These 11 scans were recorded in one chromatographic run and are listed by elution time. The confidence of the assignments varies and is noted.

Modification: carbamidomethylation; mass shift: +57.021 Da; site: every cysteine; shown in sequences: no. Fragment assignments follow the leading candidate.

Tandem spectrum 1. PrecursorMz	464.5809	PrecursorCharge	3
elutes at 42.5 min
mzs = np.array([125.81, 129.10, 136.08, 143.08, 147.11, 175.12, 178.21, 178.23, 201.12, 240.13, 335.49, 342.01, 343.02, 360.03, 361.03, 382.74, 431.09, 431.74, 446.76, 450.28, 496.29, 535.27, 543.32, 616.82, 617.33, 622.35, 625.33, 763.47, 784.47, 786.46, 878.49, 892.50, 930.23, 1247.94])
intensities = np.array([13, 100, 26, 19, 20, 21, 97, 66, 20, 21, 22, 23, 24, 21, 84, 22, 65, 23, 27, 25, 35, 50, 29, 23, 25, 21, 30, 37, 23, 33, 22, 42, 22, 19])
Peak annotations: 175.12 -> y1 +R, 450.28 -> y3 +FK, 763.47 -> y5 +AK[GG], 892.50 -> y6 +E, 446.76 -> y6^2, 496.29 -> y7^2 +V, 625.33 -> y9^2 +EE, 143.08 -> b2 +AA, 616.82 -> y9-17^2
Putative peptide: AAEEVEAK[GG]FKR
Chance of being right: 0.95
PTMs: a diglycine remnant of ubiquitin on K8; Share of listed intensity explained: 23%; Backbone bonds with an ion: 6 of 10

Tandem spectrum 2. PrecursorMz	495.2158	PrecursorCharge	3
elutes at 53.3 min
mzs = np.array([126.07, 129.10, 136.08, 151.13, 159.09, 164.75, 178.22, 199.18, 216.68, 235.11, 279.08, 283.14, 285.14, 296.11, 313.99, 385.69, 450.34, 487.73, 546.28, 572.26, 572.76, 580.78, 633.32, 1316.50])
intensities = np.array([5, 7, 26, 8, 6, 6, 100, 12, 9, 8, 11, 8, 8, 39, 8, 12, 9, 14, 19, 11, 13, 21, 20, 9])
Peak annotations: 546.28 -> y4, 633.32 -> y5 +S, 385.69 -> y6^2 +H, 487.73 -> y8^2 +GF, 580.78 -> y9^2 +W, 572.26 -> y9-17^2, 296.11 -> a2, 235.11 -> int. FS, 285.14 -> int. FH, 136.08 -> imm. Y, 159.09 -> imm. W, 572.76 -> y9-17^2 M+1
Putative peptide: CYWGFHSHFSR
Chance of being right: 0.99
PTMs: only the fixed ones; Share of listed intensity explained: 51%; Backbone bonds with an ion: 5 of 10

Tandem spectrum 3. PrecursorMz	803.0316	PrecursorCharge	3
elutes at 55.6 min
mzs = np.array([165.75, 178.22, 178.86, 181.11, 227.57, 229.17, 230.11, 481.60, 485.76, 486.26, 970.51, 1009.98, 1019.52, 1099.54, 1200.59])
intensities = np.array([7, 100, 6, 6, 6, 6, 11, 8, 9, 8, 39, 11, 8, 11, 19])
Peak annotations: 970.51 -> y7, 485.76 -> y7^2, 1099.54 -> y8 +E, 1200.59 -> y9 +T, 230.11 -> b2 +TQ
Putative peptide: TQCPTCCVTVTEPDLK[GG]NNR
Chance of being right: 0.60

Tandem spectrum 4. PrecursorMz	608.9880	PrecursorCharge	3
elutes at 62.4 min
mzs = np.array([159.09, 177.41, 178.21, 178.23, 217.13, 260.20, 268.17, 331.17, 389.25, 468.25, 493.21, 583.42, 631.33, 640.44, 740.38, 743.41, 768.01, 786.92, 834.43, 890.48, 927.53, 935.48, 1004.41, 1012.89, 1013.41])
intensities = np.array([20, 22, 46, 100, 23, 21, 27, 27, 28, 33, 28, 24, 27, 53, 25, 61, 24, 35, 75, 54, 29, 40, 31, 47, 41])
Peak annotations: 389.25 -> y2 +K[GG]K, 834.43 -> y6, 935.48 -> y7 +T, 468.25 -> y7^2, 743.41 -> b6, 890.48 -> b7 +F, 159.09 -> imm. W
Putative peptide: KLLDSWFTSTQEK[GG]K
Chance of being right: 0.75
Other contenders: KLLDSWFTSTQEKK[GG] - 0.15
Too few site-determining ions to place the modification firmly.

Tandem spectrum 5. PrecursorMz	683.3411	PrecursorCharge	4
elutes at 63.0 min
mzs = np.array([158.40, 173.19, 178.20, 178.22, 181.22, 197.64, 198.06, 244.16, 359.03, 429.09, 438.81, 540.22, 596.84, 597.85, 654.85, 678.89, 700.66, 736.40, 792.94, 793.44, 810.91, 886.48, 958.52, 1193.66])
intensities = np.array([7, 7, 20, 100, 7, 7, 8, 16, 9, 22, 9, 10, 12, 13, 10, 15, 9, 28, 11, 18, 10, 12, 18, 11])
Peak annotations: 244.16 -> y2 +PK, 958.52 -> y8, 678.89 -> y12^2, 736.40 -> y13^2 +D, 792.94 -> y14^2 +I, 793.44 -> y14^2 M+1
Putative peptide: AAK[GG]EAMEDGEIDGNKVTLDWAKPK
Chance of being right: 0.60

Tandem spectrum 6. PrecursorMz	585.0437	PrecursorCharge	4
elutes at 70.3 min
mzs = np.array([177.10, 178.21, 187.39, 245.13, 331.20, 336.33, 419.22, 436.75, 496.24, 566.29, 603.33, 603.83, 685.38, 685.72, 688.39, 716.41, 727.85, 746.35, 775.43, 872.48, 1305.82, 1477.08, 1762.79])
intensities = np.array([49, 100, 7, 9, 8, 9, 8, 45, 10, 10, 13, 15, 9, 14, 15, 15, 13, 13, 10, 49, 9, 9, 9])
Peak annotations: 331.20 -> y3 +PSK, 688.39 -> y7, 775.43 -> y8 +S, 872.48 -> y9 +P, 436.75 -> y9^2, 177.10 -> a2, 746.35 -> int. PFSGK[GG]D
Putative peptide: GFGDPFSGK[GG]DPFVPSSAAKPSK
Chance of being right: 0.60

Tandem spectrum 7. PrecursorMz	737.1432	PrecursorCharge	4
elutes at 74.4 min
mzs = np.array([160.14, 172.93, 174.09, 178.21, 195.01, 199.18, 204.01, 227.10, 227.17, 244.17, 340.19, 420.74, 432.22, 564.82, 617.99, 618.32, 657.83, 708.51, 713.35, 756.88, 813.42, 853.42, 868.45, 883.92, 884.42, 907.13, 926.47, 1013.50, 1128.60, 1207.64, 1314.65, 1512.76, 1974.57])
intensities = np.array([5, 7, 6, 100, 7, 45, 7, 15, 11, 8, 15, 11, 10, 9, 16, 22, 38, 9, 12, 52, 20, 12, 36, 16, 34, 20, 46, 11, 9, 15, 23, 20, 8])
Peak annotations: 1314.65 -> y11, 657.83 -> y11^2, 1512.76 -> y13 +PT, 756.88 -> y13^2, 813.42 -> y14^2 +L, 926.47 -> y16^2 +PE, 617.99 -> y16^3, 907.13 -> y23^3, 227.17 -> b2 +II, 199.18 -> a2, 227.10 -> int. PE, 340.19 -> int. PEL, 618.32 -> y16^3 M+1
Putative peptide: IIPDSK[GG]INVPELPTPDEDNKLEVQK
Chance of being right: 0.60

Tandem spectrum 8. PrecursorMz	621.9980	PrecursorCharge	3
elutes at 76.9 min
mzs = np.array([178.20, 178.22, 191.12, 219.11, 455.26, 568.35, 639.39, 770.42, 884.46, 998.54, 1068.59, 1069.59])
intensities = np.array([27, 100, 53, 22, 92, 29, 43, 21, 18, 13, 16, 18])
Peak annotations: 455.26 -> y5, 568.35 -> y6 +I, 639.39 -> y7 +A, 770.42 -> y8 +M, 884.46 -> y9 +N, 1068.59 -> y11 +AL, 219.11 -> b2 +AF, 191.12 -> a2, 1069.59 -> y11 M+1
Putative peptide: AFFTSK[GG]ALNMAIPGGPK
Chance of being right: 0.90
PTMs: a diglycine remnant of ubiquitin on K6; Share of listed intensity explained: 69%; Backbone bonds with an ion: 7 of 16

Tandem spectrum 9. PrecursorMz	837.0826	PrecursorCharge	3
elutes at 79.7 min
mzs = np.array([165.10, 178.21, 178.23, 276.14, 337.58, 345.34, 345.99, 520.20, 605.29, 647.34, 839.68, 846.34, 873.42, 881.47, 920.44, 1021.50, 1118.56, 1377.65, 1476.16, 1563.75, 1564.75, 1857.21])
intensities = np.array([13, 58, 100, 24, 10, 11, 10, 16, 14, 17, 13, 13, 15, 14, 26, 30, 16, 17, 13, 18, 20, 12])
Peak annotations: 647.34 -> y6, 920.44 -> y9 +ASD, 1021.50 -> y10 +T, 1377.65 -> y12 +NK[GG], 1563.75 -> y13 +W, 276.14 -> b2 +FQ, 520.20 -> b4 +ED, 165.10 -> y3-18^2, 873.42 -> y15-18^2, 1564.75 -> y13 M+1
Putative peptide: FQEDIISIWNK[GG]TASDQATTAR
Chance of being right: 0.90
PTMs: a diglycine remnant of ubiquitin on K11; Share of listed intensity explained: 41%; Backbone bonds with an ion: 7 of 20

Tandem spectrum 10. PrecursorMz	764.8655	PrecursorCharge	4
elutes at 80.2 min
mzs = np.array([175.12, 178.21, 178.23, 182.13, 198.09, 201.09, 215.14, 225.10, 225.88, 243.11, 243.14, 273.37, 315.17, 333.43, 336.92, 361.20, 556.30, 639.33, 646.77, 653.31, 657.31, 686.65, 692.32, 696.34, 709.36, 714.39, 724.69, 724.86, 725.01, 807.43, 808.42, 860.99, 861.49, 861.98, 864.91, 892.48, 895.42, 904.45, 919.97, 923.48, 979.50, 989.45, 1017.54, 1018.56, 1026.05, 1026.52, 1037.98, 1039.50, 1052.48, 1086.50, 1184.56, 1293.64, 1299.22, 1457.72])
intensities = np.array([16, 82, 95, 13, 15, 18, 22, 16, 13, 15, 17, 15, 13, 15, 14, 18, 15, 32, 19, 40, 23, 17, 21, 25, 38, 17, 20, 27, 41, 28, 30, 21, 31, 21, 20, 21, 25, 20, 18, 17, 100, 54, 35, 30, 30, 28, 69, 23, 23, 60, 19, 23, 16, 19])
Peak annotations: 175.12 -> y1 +R, 361.20 -> y2 +W, 653.31 -> y4 +YE, 1052.48 -> y8, 696.34 -> y10^2 +PK[GG], 724.86 -> y11^2 +G, 989.45 -> y16^2, 1037.98 -> y17^2 +P, 692.32 -> y17^3, 1086.50 -> y18^2 +P, 243.14 -> b2 +EL, 556.30 -> b5 +AEI, 639.33 -> b6-18, 215.14 -> a2
Putative peptide: ELAEITLDPPPNCSAGPK[GG]GDNIYEWR
Chance of being right: 0.90
PTMs: a diglycine remnant of ubiquitin on K18; Share of listed intensity explained: 29%; Backbone bonds with an ion: 11 of 25

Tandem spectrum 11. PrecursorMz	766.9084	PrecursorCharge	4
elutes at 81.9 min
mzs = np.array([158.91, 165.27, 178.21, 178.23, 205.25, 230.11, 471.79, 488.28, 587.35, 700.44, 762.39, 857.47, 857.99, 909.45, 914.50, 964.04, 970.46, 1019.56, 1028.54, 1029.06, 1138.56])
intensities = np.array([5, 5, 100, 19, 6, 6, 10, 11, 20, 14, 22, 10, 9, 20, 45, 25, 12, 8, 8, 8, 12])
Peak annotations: 488.28 -> y4, 587.35 -> y5 +V, 700.44 -> y6 +L, 471.79 -> y7^2 +K[GG], 857.47 -> y15^2, 914.50 -> y16^2 +N, 964.04 -> y17^2 +V, 762.39 -> b7, 909.45 -> b8 +F, 1138.56 -> b10 +TQ, 1019.56 -> y18-17^2, 230.11 -> int. TQ
Putative peptide: KTCTTVAFTQVNSEDKGALAK[GG]LVEAIR
Chance of being right: 0.70
Other contenders: KTCTTVAFTQVNSEDK[GG]GALAKLVEAIR - 0.20
Too few site-determining ions to place the modification firmly.

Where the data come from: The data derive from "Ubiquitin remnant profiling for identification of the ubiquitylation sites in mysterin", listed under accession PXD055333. The analysed material came from Homo sapiens. Sample conditions: strain: HEK293T; material: cells; extract: K-ε-GG ubiquitin remnant peptide enrichment. The proteins were cleaved with trypsin. MS2 spectra: HCD, acquired on Orbitrap Fusion Lumos.